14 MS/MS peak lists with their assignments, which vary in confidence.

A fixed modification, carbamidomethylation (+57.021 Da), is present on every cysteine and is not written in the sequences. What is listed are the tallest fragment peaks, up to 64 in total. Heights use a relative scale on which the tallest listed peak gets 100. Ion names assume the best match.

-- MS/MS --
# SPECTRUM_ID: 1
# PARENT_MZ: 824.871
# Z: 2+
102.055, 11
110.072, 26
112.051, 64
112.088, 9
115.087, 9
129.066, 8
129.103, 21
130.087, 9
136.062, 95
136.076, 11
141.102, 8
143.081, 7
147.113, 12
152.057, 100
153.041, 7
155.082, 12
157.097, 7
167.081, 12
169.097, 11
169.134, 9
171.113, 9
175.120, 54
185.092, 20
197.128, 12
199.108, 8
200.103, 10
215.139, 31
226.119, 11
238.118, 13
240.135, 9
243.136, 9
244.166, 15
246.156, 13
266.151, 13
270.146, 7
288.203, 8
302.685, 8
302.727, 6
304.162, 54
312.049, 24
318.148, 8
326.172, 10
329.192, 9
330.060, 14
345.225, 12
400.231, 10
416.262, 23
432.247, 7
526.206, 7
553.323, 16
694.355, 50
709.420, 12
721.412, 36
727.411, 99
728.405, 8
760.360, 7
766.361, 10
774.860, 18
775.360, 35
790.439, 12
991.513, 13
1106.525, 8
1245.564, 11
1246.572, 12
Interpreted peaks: 102.055 is a1, 110.072 is imm. H, 112.088 is imm. R-NH3, 175.120 is y1, 215.139 is a2, 243.136 is b2, 246.156 is y2, 326.172 is b3-H2O, 345.225 is y3, 416.262 is y4, 553.323 is y5, 721.412 is y7, 760.360 is y14(2+), 790.439 is y8-H3PO4, 991.513 is y10-H3PO4, 1106.525 is y11-H3PO4
Call: ELTTDSNS(ph)PAHAVAR, very likely, 95%

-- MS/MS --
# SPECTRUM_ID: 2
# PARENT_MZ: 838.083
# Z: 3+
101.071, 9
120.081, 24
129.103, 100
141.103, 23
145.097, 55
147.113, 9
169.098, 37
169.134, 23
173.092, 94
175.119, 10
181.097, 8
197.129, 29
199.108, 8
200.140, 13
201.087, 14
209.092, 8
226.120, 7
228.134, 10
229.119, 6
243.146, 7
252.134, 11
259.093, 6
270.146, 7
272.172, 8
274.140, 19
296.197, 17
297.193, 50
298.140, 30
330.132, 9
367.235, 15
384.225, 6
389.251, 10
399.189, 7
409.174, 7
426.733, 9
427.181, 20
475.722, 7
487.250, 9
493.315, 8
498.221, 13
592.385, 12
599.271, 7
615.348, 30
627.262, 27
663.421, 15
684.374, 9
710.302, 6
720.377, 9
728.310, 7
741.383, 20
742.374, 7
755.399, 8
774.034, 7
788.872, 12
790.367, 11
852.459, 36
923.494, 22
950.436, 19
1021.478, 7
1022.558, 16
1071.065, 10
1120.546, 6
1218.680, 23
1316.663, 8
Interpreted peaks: 129.103 is y1-H2O, 145.097 is a2, 147.113 is y1, 173.092 is b2, 252.134 is internal-ATP-H2O, 270.146 is internal-ATP, 274.140 is b3, 296.197 is internal-PVV, 297.193 is internal-PAK, 298.140 is internal-PAE, 330.132 is internal-AEE, 367.235 is internal-PVVA, 389.251 is y3, 399.189 is internal-TPAE, 426.733 is y8-H3PO4(2+), 427.181 is internal-PAEE, 475.722 is y8(2+), 493.315 is internal-PAKPV, 498.221 is internal-PAEEA, 592.385 is internal-PAKPVV, 615.348 is y5, 627.262 is internal-PAEEAE, 684.374 is y6-H3PO4, 755.399 is y7-H3PO4, 852.459 is y8-H3PO4, 923.494 is y9-H3PO4, 950.436 is y8, 1021.478 is y9, 1022.558 is y10-H3PO4, 1071.065 is y21-H3PO4(2+), 1120.546 is y10, 1218.680 is y12-H3PO4, 1316.663 is y12
Call: TATPAEEAEPAKPVVAPAS(ph)PENKK, very likely, 90%

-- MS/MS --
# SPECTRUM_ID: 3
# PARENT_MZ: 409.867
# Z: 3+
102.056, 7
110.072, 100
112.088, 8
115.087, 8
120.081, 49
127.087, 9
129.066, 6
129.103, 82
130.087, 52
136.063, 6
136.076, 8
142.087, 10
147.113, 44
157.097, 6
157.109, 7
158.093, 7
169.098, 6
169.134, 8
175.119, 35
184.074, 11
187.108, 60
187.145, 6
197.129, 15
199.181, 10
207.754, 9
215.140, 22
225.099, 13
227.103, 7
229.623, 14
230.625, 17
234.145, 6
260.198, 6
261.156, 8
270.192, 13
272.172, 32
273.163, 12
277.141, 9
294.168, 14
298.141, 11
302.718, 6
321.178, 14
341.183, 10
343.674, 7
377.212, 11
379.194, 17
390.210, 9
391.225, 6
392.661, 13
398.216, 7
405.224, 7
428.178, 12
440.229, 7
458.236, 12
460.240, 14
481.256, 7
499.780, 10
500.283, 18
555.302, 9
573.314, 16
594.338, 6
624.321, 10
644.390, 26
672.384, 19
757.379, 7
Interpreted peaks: 110.072 is imm. H, 112.088 is imm. R-NH3, 120.081 is imm. F, 127.087 is b2-NH3(2+), 129.103 is y1-H2O, 130.087 is y1-NH3, 147.113 is y1, 229.623 is y4(2+), 234.145 is y2, 270.192 is b2, 321.178 is y3, 377.212 is prec-H3PO4(3+), 405.224 is b7-H3PO4(2+), 440.229 is y4-H2O, 458.236 is y4, 573.314 is b5-H3PO4, 672.384 is b6-H3PO4
Call: RIFS(ph)SVHSSK, toss-up, 55%; alternatively RIFSS(ph)VHSSK, toss-up, 40%
Same sequence; the site is what is uncertain.

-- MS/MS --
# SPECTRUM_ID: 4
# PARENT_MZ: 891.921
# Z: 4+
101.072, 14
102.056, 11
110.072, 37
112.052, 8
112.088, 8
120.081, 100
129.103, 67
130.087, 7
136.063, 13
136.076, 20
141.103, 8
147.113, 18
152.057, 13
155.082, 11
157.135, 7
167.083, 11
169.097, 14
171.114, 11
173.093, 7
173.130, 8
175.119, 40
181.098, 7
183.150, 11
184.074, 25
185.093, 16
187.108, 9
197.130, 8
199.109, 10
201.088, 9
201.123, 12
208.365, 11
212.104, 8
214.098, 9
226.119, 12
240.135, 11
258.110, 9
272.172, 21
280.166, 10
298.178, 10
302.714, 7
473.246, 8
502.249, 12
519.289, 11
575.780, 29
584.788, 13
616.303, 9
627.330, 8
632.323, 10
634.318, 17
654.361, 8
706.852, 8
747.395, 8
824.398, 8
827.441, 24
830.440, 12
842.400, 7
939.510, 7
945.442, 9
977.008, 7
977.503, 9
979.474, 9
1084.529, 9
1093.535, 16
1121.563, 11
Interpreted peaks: 102.056 is imm. E, 110.072 is imm. H, 112.088 is imm. R-NH3, 120.081 is imm. F, 175.119 is y1, 280.166 is internal-IPS-H2O, 298.178 is internal-IPS, 473.246 is y4, 575.780 is b11-H2O(2+), 584.788 is b11(2+), 632.323 is b12-H2O(2+), 706.852 is y14-H3PO4(2+), 827.441 is y8, 830.440 is b16-H2O(2+), 1093.535 is y21-H3PO4(2+)
Call: KLNIDDSHSGTIPSIVFDDSEGRSS(ph)PVGTPNSR, long shot, 25%; alternatively KLNIDDSHSGTIPSIVFDDS(ph)EGRSSPVGTPNSR, long shot, 5%; alternatively KLNIDDSHSGTIPS(ph)IVFDDSEGRSSPVGTPNSR, long shot, 5%; alternatively KLNIDDS(ph)HSGTIPSIVFDDSEGRSSPVGTPNSR, long shot, 5%
Same sequence; the site is what is uncertain.

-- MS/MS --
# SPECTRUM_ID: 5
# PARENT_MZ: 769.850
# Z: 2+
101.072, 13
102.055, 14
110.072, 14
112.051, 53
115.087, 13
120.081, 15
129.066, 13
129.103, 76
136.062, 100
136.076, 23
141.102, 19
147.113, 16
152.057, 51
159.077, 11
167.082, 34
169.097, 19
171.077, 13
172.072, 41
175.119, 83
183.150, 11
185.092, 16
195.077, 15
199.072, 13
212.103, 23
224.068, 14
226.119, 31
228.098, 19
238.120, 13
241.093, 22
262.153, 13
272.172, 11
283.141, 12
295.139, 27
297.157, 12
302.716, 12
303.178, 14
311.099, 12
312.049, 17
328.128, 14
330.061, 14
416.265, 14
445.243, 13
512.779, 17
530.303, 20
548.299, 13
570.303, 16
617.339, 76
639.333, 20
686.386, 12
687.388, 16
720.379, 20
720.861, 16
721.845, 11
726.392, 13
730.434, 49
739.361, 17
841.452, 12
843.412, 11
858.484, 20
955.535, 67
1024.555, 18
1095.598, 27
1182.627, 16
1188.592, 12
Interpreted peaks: 101.072 is imm. Q, 172.072 is b2, 175.119 is y1, 241.093 is b3-H2O, 303.178 is y2, 328.128 is b4-H2O, 416.265 is y3, 512.779 is y9-H3PO4(2+), 530.303 is y4, 548.299 is y10-H3PO4(2+), 617.339 is y5, 720.861 is prec-H3PO4(2+), 730.434 is y6, 841.452 is y7-NH3, 858.484 is y7, 955.535 is y8, 1024.555 is y9-H3PO4, 1095.598 is y10-H3PO4, 1182.627 is y11-H3PO4
Call: NGSSAS(ph)PQLSNLQR, near certain, 99%

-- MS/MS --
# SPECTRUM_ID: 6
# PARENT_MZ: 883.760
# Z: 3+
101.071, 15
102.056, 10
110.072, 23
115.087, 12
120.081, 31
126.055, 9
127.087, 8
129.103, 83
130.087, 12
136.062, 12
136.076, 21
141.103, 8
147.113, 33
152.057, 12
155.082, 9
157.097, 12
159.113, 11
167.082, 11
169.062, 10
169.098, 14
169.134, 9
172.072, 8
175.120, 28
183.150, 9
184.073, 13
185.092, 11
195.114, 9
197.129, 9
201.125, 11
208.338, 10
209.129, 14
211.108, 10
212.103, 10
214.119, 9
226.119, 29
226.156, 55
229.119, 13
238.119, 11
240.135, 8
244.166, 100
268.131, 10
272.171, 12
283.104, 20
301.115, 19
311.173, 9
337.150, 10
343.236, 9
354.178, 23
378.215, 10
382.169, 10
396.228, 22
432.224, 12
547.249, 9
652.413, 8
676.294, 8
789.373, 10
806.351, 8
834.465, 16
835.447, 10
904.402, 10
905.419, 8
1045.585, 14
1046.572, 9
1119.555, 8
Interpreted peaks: 101.071 is imm. Q, 102.056 is imm. E, 110.072 is imm. H, 129.103 is y1-H2O, 130.087 is y1-NH3, 147.113 is y1, 157.097 is b3(2+), 209.129 is b2-NH3, 226.156 is b2, 244.166 is y2, 343.236 is y3, 354.178 is internal-QPQ, 396.228 is b4-H3PO4, 806.351 is b7
Call: KPST(ph)PSQPQQQPQQHELSAEVPK, toss-up, 40%; alternatively KPS(ph)TPSQPQQQPQQHELSAEVPK, long shot, 20%; alternatively KPSTPSQPQQQPQQHELS(ph)AEVPK, long shot, 20%; alternatively KPSTPS(ph)QPQQQPQQHELSAEVPK, long shot, 5%
Same sequence; the site is what is uncertain.

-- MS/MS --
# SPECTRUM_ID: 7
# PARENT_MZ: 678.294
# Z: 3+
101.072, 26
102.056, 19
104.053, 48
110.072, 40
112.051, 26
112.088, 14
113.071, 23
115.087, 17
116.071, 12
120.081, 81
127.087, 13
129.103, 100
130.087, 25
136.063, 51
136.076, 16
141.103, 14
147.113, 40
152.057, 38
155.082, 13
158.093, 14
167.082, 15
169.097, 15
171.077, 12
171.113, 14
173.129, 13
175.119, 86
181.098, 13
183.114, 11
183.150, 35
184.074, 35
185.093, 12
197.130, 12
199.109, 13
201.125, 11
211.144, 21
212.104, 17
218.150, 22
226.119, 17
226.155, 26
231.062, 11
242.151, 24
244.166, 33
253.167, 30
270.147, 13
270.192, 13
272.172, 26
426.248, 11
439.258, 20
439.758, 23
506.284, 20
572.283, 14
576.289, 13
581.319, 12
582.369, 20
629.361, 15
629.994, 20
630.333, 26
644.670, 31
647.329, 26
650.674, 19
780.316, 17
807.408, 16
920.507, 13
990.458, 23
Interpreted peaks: 101.072 is imm. Q, 102.056 is imm. E, 104.053 is imm. M, 110.072 is imm. H, 112.088 is imm. R-NH3, 120.081 is imm. F, 158.093 is y1-NH3, 175.119 is y1, 576.289 is y5, 647.329 is y6
Call: S(ph)HMAFENTSTSIAAAQMR, toss-up, 50%

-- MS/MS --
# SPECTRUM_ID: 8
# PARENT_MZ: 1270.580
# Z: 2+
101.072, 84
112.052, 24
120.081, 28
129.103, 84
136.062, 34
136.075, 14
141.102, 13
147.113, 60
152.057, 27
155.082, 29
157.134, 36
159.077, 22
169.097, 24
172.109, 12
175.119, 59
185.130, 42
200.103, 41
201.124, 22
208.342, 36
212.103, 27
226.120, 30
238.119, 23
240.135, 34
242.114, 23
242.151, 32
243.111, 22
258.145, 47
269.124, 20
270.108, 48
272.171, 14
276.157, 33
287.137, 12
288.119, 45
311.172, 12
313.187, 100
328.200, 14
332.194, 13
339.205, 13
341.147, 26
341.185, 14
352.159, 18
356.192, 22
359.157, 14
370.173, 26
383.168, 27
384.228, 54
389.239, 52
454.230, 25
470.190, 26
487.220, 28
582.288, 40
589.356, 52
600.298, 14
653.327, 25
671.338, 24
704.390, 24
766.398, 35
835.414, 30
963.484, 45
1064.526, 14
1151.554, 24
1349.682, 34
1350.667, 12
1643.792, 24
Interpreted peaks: 101.072 is imm. Q, 129.103 is y1-H2O, 141.102 is internal-PA-CO, 147.113 is y1, 155.082 is internal-GP, 157.134 is a2, 159.077 is internal-AS, 169.097 is internal-PA, 172.109 is internal-QA-CO, 185.130 is b2, 200.103 is internal-QA, 201.124 is internal-SL, 226.120 is internal-GPA, 242.151 is internal-LQ, 258.145 is y2-H2O, 269.124 is internal-QAS-H2O, 270.108 is internal-ASE-H2O, 276.157 is y2, 287.137 is internal-QAS, 288.119 is internal-ASE, 313.187 is b3, 359.157 is internal-ASEA, 384.228 is b4, 389.239 is y3, 454.230 is b5-NH3, 582.288 is b6-H2O, 589.356 is y5, 600.298 is b6, 653.327 is b7-H2O, 671.338 is b7, 704.390 is y6, 835.414 is y7, 963.484 is y9, 1064.526 is y10, 1151.554 is y11, 1349.682 is y13, 1643.792 is y17-H3PO4
Call: ALQASEAQGPAS(ph)PTSTGAMDSLLEK, near certain, 98%

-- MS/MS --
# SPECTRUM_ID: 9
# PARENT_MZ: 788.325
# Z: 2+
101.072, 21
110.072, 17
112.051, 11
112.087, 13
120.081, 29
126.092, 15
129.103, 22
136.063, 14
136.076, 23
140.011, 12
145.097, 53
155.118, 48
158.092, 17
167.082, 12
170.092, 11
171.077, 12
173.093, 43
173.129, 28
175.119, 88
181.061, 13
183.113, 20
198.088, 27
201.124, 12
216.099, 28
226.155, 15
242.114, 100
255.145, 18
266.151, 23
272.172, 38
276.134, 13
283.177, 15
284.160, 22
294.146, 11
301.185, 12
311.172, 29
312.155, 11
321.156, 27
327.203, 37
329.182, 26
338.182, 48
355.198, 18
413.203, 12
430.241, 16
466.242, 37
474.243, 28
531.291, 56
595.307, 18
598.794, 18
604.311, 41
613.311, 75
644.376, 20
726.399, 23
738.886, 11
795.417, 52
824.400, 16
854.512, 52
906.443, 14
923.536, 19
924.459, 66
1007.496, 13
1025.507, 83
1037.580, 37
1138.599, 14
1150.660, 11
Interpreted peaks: 101.072 is imm. Q, 112.087 is imm. R-NH3, 120.081 is imm. F, 136.076 is imm. Y, 145.097 is a2, 158.092 is y1-NH3, 173.093 is b2, 175.119 is y1, 242.114 is b3-H3PO4, 276.134 is internal-FQ, 321.156 is y2-NH3, 338.182 is y2, 355.198 is b4-H3PO4, 466.242 is y3, 613.311 is y4, 726.399 is y5, 795.417 is y6-H3PO4, 924.459 is y7-H3PO4, 1025.507 is y8-H3PO4, 1138.599 is y9-H3PO4
Call: TAS(ph)LTES(ph)IFQYR, very likely, 95%

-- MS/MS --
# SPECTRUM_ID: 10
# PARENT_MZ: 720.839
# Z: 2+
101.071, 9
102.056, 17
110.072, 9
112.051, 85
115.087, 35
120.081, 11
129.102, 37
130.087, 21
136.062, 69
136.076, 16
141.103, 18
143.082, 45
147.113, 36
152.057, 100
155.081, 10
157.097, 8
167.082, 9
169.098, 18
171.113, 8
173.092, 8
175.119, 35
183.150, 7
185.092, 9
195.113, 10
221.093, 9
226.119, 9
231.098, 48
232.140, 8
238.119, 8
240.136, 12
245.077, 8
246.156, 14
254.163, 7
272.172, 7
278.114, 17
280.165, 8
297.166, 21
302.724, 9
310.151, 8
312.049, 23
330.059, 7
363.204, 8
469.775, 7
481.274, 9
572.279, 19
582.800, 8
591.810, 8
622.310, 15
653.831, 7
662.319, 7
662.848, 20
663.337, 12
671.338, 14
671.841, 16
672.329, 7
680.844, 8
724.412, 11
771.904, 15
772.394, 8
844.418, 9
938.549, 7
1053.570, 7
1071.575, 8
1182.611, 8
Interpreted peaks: 102.056 is imm. E, 115.087 is a2, 129.102 is y1-H2O, 130.087 is y1-NH3, 143.082 is b2, 147.113 is y1, 671.841 is prec-H3PO4(2+), 844.418 is b8, 1071.575 is y10-H3PO4
Call: AAEDTISRPS(ph)SVK, toss-up, 60%; alternatively AAEDTIS(ph)RPSSVK, long shot, 15%; alternatively AAEDTISRPSS(ph)VK, long shot, 10%; alternatively AAEDT(ph)ISRPSSVK, long shot, 5%
Same sequence; the site is what is uncertain.

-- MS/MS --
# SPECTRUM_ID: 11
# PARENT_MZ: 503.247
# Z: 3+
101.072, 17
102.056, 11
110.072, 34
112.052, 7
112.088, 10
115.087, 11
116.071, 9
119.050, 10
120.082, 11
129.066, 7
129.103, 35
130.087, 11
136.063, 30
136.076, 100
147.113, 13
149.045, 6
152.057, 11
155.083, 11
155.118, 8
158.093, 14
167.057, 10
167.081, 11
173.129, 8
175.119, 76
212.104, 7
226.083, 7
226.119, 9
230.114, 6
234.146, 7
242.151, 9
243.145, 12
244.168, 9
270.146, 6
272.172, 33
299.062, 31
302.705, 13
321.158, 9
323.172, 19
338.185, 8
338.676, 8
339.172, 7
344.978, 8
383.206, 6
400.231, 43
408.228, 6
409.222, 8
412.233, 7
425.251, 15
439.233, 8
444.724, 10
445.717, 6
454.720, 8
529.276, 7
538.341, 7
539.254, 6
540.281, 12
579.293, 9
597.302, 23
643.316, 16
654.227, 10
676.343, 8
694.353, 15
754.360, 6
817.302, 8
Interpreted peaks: 101.072 is imm. Q, 102.056 is imm. E, 112.088 is imm. R-NH3, 158.093 is y1-NH3, 175.119 is y1, 226.119 is b2-NH3, 243.145 is b2, 383.206 is y3-NH3, 400.231 is y3, 425.251 is b4-H3PO4, 529.276 is y4, 643.316 is y5
Call: KNS(ph)ILTQNEPQR, likely, 75%; alternatively KNSILT(ph)QNEPQR, long shot, 20%
Same sequence; the site is what is uncertain.

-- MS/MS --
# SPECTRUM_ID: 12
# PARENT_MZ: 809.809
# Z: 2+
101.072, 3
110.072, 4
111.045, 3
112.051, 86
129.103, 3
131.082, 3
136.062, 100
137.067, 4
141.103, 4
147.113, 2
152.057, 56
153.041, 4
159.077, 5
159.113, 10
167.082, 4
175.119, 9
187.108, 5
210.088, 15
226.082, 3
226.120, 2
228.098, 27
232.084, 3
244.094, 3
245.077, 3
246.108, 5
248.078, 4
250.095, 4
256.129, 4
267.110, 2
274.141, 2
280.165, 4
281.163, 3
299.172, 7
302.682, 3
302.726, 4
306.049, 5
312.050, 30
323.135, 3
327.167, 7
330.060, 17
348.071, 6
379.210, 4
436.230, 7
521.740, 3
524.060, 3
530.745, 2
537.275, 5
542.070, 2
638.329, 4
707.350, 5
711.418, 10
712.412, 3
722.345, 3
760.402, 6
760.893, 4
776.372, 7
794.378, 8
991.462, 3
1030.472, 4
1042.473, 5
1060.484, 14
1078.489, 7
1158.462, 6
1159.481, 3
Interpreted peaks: 101.072 is imm. Q, 131.082 is a2, 159.077 is b2, 175.119 is y1, 228.098 is b3-H2O, 246.108 is b3, 327.167 is b4-H2O, 379.210 is y3, 436.230 is y4, 537.275 is y5, 638.329 is y6, 707.350 is y7-H3PO4, 794.378 is y8-H3PO4
Call: ASSVS(ph)SQSS(ph)TTGGFR, toss-up, 55%; alternatively ASSVSS(ph)QSS(ph)TTGGFR, long shot, 15%; alternatively ASSVS(ph)SQS(ph)STTGGFR, long shot, 15%
Same sequence; the site is what is uncertain.

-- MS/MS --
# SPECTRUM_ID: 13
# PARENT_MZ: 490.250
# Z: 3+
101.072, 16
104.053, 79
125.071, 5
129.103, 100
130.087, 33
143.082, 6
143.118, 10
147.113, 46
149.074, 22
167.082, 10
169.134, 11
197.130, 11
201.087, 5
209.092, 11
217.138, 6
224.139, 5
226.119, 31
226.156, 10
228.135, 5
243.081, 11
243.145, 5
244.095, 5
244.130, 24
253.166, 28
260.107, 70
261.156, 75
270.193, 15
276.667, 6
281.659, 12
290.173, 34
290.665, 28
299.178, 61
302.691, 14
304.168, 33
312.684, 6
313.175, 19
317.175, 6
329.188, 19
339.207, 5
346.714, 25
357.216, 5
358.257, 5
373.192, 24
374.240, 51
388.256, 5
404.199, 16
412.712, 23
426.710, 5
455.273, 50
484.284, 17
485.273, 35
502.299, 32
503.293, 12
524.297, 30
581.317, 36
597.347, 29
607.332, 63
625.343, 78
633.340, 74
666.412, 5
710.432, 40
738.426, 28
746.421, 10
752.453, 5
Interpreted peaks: 101.072 is imm. Q, 104.053 is imm. M, 129.103 is y1-H2O, 130.087 is y1-NH3, 147.113 is y1, 228.135 is internal-LN, 243.145 is y2-H2O, 244.130 is y2-NH3, 253.166 is b2-NH3, 260.107 is internal-MQ, 261.156 is y2, 270.193 is b2, 313.175 is b6-H3PO4(2+), 317.175 is y5(2+), 357.216 is y3-NH3, 373.192 is internal-IMQ, 374.240 is y3, 455.273 is b4, 485.273 is y4-NH3, 502.299 is y4, 524.297 is b5-H3PO4, 625.343 is b6-H3PO4, 633.340 is y5, 738.426 is b7-H3PO4, 746.421 is y6
Call: IRANS(ph)TIMQLNK, likely, 80%; alternatively IRANST(ph)IMQLNK, long shot, 20%
Same sequence; the site is what is uncertain.

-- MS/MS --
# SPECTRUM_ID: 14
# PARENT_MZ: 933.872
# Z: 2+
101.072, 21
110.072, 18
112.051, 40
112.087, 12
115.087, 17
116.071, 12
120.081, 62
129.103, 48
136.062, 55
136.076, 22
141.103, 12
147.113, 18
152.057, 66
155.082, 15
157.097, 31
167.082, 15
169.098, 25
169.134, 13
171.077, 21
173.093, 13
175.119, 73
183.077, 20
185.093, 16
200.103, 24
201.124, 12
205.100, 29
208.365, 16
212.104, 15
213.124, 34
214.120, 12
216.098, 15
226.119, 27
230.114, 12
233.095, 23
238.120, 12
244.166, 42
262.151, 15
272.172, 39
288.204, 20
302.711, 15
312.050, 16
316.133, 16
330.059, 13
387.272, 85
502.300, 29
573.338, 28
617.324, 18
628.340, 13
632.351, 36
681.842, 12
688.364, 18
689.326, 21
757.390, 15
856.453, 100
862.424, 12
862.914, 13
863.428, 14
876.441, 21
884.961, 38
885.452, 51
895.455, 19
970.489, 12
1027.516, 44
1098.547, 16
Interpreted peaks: 112.087 is imm. R-NH3, 205.100 is a2, 212.104 is internal-TAG-H2O, 230.114 is internal-TAG, 233.095 is b2, 316.133 is b3-H3PO4, 387.272 is y3, 502.300 is y4, 617.324 is y5, 688.364 is y6, 856.453 is y8, 970.489 is y9, 1027.516 is y10, 1098.547 is y11
Call: TMT(ph)S(ph)STAGNPAADDLRV, long shot, 30%; alternatively TMT(ph)SS(ph)TAGNPAADDLRV, long shot, 25%; alternatively TMTS(ph)S(ph)TAGNPAADDLRV, long shot, 15%; alternatively TMT(ph)SST(ph)AGNPAADDLRV, long shot, 10%
Same sequence; the site is what is uncertain.

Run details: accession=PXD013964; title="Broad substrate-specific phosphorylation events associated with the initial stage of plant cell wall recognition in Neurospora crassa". Sample species: Neurospora crassa. Proteolytic enzyme: trypsin. The spectra were recorded on Q Exactive.